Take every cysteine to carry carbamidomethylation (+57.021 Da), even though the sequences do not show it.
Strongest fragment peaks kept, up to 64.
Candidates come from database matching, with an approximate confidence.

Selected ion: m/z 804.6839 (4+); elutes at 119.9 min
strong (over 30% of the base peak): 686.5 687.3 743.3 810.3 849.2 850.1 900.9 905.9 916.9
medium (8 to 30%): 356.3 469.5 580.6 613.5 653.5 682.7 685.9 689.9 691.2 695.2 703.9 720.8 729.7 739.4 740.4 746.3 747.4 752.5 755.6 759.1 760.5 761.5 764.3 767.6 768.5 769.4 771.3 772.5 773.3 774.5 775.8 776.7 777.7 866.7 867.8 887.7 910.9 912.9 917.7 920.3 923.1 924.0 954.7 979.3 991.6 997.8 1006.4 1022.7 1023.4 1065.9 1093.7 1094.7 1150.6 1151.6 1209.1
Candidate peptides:
1. ILELPYASGDLSM[+15.9949]LVLLPDEVSGLERIEK - 0.90
Mods: oxidation on M13; Chemical formula: C144H239N33O47S; Precursor error: +0.6 ppm; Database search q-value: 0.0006
Assignments: 356.3 is b3, 686.5 is y12(2+), 743.3 is y13(2+), 760.5 is b14(2+), 810.3 is b15(2+), 849.2 is y15(2+), 866.7 is b16(2+), 905.9 is y16(2+), 916.9 is y25(3+), 923.1 is b17(2+), 979.3 is y17(2+), 1022.7 is y18(2+), 1093.7 is b20(2+)

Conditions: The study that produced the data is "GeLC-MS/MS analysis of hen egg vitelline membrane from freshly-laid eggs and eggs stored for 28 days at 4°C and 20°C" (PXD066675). Sample organism: Gallus gallus. Conditions of this sample: strain: Lohmann Tradition laying hens; material: egg vitelline membrane; time: 28 days storage; treatment: storage at 4 °C. Protein digestion was performed with trypsin. The data come from LTQ Orbitrap Velos. Expect fragment mass errors of up to 0.5 m/z.